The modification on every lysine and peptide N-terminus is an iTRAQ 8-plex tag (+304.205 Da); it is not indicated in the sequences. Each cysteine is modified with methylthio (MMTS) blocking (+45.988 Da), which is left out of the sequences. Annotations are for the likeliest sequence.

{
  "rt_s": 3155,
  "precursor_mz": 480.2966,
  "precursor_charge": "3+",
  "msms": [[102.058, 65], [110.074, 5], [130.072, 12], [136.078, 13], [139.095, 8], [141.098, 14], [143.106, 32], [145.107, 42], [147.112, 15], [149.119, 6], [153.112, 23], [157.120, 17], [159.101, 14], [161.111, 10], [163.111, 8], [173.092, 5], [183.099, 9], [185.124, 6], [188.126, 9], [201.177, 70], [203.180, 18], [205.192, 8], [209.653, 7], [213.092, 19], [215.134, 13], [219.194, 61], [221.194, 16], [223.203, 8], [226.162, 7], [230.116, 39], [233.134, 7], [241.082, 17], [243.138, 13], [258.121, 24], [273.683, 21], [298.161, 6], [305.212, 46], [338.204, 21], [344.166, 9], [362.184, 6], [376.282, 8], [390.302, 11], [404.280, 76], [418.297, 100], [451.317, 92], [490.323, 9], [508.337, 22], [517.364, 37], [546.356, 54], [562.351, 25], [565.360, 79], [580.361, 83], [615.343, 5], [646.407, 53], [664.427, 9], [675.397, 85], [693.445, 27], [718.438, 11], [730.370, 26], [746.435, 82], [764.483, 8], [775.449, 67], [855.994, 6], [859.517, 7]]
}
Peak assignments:
226.162 y1++
305.212 intact tag
390.302 a1
418.297 b1
451.317 y1
546.356 b2
562.351 y2-H2O
580.361 y2
675.397 b3
693.445 y3
718.438 a4
746.435 b4
764.483 y4
859.517 b5
ID: LQEAIEK
Reliability: fairly high, 90%
Could also be: -
PTMs: only the fixed ones | Monoisotopic mass: 1437.8653 Da | Precursor error: +1.9 ppm | Matched intensity: 37% | Observed mass: 1437.868 Da | Stretches of unproven order: none
Probable second peptide in the scan: VIEEVGGK/3 at m/z 480.30, with y2 508.337, b2 517.364, y3 565.360, b3 646.407, y4 664.427, b4 775.449

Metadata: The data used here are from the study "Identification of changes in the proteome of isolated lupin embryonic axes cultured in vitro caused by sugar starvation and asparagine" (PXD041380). Organisms in this study: Lupinus albus and Lupinus mutabilis. Recorded for this sample: material: embryonic axes; time: 96 h in vitro culture; medium: Heller medium. Protease for the digest: trypsin. Run on Q Exactive.